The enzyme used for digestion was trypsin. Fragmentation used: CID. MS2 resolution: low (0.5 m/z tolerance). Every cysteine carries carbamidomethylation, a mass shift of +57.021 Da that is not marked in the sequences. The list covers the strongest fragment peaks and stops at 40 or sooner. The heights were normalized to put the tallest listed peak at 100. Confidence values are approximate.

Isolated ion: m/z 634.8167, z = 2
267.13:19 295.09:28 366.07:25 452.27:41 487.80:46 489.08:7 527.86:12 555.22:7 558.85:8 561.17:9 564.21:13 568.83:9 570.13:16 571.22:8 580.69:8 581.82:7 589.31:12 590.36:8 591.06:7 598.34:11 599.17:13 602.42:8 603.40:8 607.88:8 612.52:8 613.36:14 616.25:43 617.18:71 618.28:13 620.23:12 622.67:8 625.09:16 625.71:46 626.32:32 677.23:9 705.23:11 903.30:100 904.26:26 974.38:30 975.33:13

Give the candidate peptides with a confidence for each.
FFAPELSTSNR
ID confidence: 99%

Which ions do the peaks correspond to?
267.13 (a2); 295.09 (b2); 366.07 (b3); 452.27 (y8^2); 487.80 (y9^2); 561.17 (y10^2); 564.21 (y5); 625.71 (precursor-H2O^2); 677.23 (y6); 705.23 (b6); 903.30 (y8); 904.26 (y8 M+1); 974.38 (y9); 975.33 (y9 M+1)